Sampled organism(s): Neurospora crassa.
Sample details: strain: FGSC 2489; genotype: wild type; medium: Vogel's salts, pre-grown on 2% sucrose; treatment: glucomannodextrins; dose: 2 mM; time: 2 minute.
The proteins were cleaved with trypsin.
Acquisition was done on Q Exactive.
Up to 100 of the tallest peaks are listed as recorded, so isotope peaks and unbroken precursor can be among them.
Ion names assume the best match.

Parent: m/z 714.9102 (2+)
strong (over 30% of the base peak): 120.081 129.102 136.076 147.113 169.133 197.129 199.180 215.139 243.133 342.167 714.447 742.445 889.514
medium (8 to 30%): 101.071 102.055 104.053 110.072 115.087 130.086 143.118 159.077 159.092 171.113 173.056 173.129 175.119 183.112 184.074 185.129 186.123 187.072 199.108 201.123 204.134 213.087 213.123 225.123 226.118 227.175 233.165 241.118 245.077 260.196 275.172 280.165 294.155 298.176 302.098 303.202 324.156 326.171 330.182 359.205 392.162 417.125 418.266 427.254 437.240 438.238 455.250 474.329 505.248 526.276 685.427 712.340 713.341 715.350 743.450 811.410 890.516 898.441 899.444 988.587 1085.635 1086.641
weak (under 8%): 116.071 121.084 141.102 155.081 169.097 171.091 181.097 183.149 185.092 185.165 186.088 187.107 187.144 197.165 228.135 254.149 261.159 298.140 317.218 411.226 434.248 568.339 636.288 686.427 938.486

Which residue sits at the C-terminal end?
The residue is lysine (K).

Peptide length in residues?
The peptide has 14 residues.

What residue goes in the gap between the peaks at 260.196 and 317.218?
The observed gap, 57.022, agrees with the residue mass of glycine (G), 57.021.

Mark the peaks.
147.113,y1
260.196,y2
317.218,y3
418.266,y4
685.427,y7
742.445,y8
889.514,y9
988.587,y10
1085.635,y11
243.133,b2
129.102,y1-H2O
130.086,y1-NH3
225.123,b2-H2O
326.171,b3-H2O
102.055,a1
215.139,a2
280.165,int(TPV-H2O)
298.176,int(TPV)
120.081,F immonium
121.084,F immonium isotope
686.427,y7 isotope
743.450,y8 isotope
890.516,y9 isotope
1086.641,y11 isotope

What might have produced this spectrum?
1) ELTPVFGPGLTGLK: 0.99

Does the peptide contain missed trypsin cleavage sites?
None present.

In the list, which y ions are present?
y1, y2, y3, y4, y7, y8, y9, y10 and y11.

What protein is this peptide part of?
Ubiquitin carboxyl-terminal hydrolase (NCU05777, Q7S5R6), residues 292 to 305.

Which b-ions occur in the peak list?
b2.